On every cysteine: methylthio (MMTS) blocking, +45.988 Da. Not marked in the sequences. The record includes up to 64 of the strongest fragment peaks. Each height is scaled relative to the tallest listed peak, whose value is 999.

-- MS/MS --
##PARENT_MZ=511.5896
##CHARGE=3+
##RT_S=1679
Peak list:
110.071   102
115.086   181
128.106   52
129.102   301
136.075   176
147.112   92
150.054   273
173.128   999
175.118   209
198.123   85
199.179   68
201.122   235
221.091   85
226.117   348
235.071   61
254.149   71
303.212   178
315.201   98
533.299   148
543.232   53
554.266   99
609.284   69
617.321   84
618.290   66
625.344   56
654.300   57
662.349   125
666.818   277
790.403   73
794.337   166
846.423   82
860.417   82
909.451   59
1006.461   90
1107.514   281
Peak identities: y1 +R 175.118, y2 +K 303.212, y4 +TE 533.299, y5 +E 662.349, y6 +Q 790.403, y8 +SE 1006.461, y9 +T 1107.514, y9^2 554.266, y10^2 +Q 618.290, y11^2 +P 666.818, b2 +TV 201.122, y10-H2O^2 609.284, a2 173.128, int(PQ-CO) 198.123, int(PQ) 226.117
Best match: TVPQTSEQETEKR
Match confidence: 0.99
PTMs: none
Formula: C62H105N19O26
Precursor error: -0.5 ppm
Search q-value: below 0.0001
Residues the ladder does not order: T1-V2, S6-E7, T10-E11

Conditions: Organism(s): Saccharomyces cerevisiae. Sample details: material: whole cell lysate, affinity pulldown eluate; medium: YPD; time: mid-exponential phase. Protease: trypsin. Analysis was carried out on Q Exactive.